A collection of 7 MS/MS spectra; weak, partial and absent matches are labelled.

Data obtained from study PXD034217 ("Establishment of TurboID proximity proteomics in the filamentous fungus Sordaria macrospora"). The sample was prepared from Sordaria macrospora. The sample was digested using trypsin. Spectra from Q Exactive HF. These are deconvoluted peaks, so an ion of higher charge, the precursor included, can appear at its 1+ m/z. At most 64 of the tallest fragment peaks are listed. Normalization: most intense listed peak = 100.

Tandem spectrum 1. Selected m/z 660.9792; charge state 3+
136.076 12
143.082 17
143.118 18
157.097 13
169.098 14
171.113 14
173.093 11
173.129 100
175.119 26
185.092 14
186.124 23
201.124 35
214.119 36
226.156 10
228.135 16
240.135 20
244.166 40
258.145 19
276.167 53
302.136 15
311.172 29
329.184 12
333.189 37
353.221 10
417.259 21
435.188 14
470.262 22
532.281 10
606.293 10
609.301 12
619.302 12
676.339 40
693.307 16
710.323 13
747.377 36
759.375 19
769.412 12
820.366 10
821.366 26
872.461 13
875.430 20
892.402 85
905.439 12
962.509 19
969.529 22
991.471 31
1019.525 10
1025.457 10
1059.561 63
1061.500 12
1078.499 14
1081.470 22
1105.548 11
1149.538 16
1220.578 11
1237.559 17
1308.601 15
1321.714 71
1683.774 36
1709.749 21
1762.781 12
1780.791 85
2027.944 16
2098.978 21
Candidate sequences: {"TVAGTDQAGVH[Carbamidomethyl]YDFADTR": "tentative, 40%", "TVAGTDQAGVHYD[Carbamidomethyl]FADTR": "speculative, 35%", "none of these": "speculative, 25%"}
Fragment annotation, assuming the first:
imm(Y)	136.076
a2	173.129
y1	175.119
b2	201.124
internal VAG	228.135
a3	244.166
y2	276.167
b4-H2O	311.172
b4	329.184
internal FADT	435.188
y5	609.301
y12-NH3 2+	710.323
y8	1081.470
y10	1237.559
y11	1308.601
y15	1709.749
y16-H2O	1762.781
y16	1780.791

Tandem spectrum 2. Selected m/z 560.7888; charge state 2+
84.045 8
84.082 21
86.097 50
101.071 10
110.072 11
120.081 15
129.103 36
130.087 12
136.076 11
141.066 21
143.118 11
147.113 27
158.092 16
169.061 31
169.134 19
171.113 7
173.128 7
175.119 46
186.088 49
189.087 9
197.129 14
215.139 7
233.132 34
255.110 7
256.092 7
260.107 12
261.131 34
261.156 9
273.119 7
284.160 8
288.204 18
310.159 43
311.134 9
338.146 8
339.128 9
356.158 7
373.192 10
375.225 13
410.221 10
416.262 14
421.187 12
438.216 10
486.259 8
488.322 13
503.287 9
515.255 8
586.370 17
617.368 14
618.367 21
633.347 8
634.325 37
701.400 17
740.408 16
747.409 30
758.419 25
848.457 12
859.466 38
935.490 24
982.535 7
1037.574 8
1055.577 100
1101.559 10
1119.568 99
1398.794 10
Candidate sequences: {"ANSTIMQLN[Deamidated]K": "fair, 75%", "none of these": "speculative, 25%"}
Fragment annotation:
imm(Q-NH3)	84.045
imm(K-NH3)	84.082
imm(L/I)	86.097
imm(Q)	101.071
y1-H2O	129.103
y1-NH3	130.087
y1	147.113
a2	158.092
b2-NH3	169.061
b2	186.088
b3-H2O	255.110
b3-NH3	256.092
b3	273.119
b4-H2O	356.158
internal IMQ	373.192
y3	375.225
y4-NH3	486.259
y4	503.287
y5	634.325
y6	747.409
y7	848.457
y8	935.490

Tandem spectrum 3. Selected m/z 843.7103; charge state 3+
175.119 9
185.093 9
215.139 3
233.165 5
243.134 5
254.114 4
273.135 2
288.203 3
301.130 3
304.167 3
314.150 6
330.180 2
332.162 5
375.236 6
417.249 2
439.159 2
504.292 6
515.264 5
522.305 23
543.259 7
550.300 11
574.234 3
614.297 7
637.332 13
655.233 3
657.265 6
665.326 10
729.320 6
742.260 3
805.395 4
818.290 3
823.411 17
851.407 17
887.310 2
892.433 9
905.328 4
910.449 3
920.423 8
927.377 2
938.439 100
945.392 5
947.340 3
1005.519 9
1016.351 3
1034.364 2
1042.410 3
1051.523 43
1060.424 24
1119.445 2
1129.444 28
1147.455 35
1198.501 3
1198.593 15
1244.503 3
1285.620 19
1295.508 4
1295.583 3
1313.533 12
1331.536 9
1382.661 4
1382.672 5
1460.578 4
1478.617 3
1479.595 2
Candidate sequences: {"IEYHADDTDSPSFLS[Formyl]WDFSLR": "good, 85%", "none of these": "speculative, 15%"}
Fragment annotation:
y1	175.119
internal SP	185.093
a2	215.139
b2	243.134
internal YH-CO	273.135
y2	288.203
internal YH	301.130
internal PSF-H2O	314.150
internal PSF	332.162
y3	375.236
internal HADD	439.159
y4-H2O	504.292
a4	515.264
y4	522.305
b4	543.259
b10 2+	574.234
b5	614.297
y5	637.332
b12-H2O 2+	657.265
b6	729.320
y6-H2O	805.395
y6	823.411
y7-H2O	920.423
b8-H2O	927.377
y7	938.439
b8	945.392
b9-H2O	1042.410
y8	1051.523
b9	1060.424
b10-H2O	1129.444
b10	1147.455
y9	1198.593
b11	1244.503
y10	1285.620
b12-H2O	1313.533
b12	1331.536
y11	1382.672
b13	1478.617

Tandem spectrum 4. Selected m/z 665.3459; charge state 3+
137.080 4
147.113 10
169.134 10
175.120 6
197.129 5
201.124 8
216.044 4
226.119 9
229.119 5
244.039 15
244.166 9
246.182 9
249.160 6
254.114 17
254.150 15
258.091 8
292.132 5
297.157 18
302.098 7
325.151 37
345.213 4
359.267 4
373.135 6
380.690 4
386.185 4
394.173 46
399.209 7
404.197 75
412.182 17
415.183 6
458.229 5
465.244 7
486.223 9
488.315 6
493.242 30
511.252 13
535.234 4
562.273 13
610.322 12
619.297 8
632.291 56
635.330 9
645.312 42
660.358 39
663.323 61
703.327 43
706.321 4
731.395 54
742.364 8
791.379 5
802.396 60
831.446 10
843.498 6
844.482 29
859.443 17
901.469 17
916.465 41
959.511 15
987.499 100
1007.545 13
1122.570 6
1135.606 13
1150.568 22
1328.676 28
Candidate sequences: {"[Carbamidomethyl]-RGQYTPVGAYLAGDEIVK": "fair, 65%", "none of these": "speculative, 35%"}
Fragment annotation:
y1	147.113
internal PV-CO	169.134
internal PV	197.129
y2	246.182
internal PVG	254.150
internal QY	292.132
internal GDE	302.098
y3	359.267
internal AGDE	373.135
b6 2+	380.690
b3	399.209
internal GDEI	415.183
y4	488.315
b4	562.273
a5	635.330
b5-H2O	645.312
y6	660.358
b5	663.323
y7	731.395
b6-H2O	742.364
a7	831.446
y8	844.482
b7	859.443
b8	916.465
a9	959.511
b9	987.499
y9	1007.545
a10	1122.570
y11	1135.606
b10	1150.568

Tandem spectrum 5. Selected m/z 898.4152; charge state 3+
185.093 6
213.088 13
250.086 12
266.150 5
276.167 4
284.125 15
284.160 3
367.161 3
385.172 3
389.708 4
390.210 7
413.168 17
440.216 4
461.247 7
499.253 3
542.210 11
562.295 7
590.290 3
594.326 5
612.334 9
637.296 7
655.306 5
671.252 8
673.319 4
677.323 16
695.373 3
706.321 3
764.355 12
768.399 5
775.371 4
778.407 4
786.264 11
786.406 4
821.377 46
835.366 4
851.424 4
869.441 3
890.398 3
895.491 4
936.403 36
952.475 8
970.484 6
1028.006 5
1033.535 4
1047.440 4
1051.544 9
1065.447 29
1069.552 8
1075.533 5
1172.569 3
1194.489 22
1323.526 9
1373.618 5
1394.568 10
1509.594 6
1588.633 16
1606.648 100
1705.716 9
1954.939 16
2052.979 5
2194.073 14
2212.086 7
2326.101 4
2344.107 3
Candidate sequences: {"SSPSVGSALTTVPDAEEEDGSS[Formyl]TANTR": "fair, 65%", "SSPSVGSALTTVPDAEEEDGSST[Formyl]ANTR": "speculative, 25%"}
Fragment annotation, assuming the first:
internal SP	185.093
internal PD	213.088
internal PSV-H2O	266.150
y2	276.167
internal PDA	284.125
internal PSV	284.160
y3	390.210
internal PDAE	413.168
b5-H2O	440.216
y4	461.247
internal PSVGSA	499.253
internal PDAEE	542.210
y5	562.295
b8-H2O	655.306
internal PDAEEE	671.252
b8	673.319
y6	677.323
y7	764.355
b9	786.406
y8	821.377
b10-H2O	869.441
y9	936.403
b11-H2O	970.484
y10-H2O	1047.440
y10	1065.447
b12-H2O	1069.552
y11	1194.489
y12	1323.526
y13	1394.568
y14	1509.594
y15-H2O	1588.633
y15	1606.648
y16	1705.716

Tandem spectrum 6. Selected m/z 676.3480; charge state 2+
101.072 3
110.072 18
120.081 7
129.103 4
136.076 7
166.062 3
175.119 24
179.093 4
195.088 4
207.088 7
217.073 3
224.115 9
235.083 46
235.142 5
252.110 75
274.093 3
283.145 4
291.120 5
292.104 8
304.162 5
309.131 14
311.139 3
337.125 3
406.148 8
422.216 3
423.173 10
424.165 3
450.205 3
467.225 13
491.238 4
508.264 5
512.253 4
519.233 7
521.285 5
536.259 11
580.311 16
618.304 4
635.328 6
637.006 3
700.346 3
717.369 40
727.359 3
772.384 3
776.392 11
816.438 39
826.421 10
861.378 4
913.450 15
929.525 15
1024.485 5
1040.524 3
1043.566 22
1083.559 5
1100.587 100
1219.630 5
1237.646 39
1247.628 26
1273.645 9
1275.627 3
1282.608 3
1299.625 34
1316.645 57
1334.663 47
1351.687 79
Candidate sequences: {"NHGNIVHLYER": "firm, 99%"}
Fragment annotation:
imm(H)	110.072
imm(Y)	136.076
y1	175.119
internal HG	195.088
a2	224.115
b2-NH3	235.083
b2	252.110
b3-H2O	291.120
b3-NH3	292.104
y2	304.162
b3	309.131
b4-NH3	406.148
internal HGNI	422.216
b4	423.173
y3	467.225
a5	508.264
b5-NH3	519.233
b5	536.259
y4	580.311
b6-NH3	618.304
b6	635.328
y5-NH3	700.346
y5	717.369
b7	772.384
y6	816.438
y7	929.525
y8	1043.566
y9-NH3	1083.559
y9	1100.587
y10-H2O	1219.630
y10	1237.646
prec	1351.687

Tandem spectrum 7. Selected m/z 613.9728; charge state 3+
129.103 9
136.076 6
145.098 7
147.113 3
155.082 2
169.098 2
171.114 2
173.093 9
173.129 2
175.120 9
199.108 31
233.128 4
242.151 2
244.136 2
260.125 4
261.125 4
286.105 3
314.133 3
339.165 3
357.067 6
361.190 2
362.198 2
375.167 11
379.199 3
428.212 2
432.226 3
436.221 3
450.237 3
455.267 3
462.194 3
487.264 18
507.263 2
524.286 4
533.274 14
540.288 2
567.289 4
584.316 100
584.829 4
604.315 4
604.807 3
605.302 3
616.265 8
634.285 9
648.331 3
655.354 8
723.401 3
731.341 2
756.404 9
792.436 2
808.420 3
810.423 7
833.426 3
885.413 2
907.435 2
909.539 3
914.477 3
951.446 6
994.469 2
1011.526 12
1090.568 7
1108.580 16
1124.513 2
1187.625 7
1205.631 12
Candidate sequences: {"TASPYNPPPSATAPPTNR via the M+1 peak": "firm, 99%"}
Fragment annotation:
imm(Y)	136.076
a2	145.098
b2-H2O	155.082
internal AP	169.098
internal PT-CO	171.114
b2	173.093
y1	175.120
internal PT	199.108
internal PY-CO	233.128
y4 2+	244.136
b3	260.125
internal PY	261.125
b4-H2O	339.165
internal PYN	375.167
internal PPPS	379.199
internal PPPSA	450.237
y4	487.264
y5-NH3	567.289
y5	584.316
b6	634.285
y6	655.354
b7	731.341
y7	756.404
b9-H2O	907.435
y9	914.477
b10-H2O	994.469
y10	1011.526
y11-H2O	1090.568
y11	1108.580
y12-H2O	1187.625
y12	1205.631